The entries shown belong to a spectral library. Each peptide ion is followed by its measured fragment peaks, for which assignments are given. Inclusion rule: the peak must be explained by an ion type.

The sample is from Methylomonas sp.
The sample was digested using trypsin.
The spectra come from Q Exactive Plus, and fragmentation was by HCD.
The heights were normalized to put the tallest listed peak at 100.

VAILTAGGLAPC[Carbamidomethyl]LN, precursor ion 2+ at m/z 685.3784
(133.04,12.8) [C(cam) immonium]
(133.06,65.1) [y1]
(143.12,14.2) [a2]
(171.11,35.9) [b2]
(228.13,8.5) [y2-H2O]
(229.12,13.3) [y2-NH3]
(242.15,8.2) [internal GLA]
(246.15,24.4) [y2]
(284.20,43.9) [b3]
(299.17,12.0) [internal AGGL]
(329.13,15.6) [internal APC[Carbamidomethyl]]
(371.17,54.7) [internal PC[Carbamidomethyl]L]
(389.15,8.0) [y3-NH3]
(406.18,18.7) [y3]
(442.21,8.6) [internal LAPC[Carbamidomethyl]]
(480.32,7.2) [b5-H2O]
(486.20,28.1) [y4-NH3]
(503.23,100.0) [y4]
(551.36,7.3) [b6-H2O]
(574.27,17.6) [y5]
(665.40,18.0) [b8-H2O]
(683.41,21.2) [b8]
(778.48,9.0) [b9-H2O]
(796.50,9.8) [b9]
(849.52,10.7) [b10-H2O]
Match probability: 98%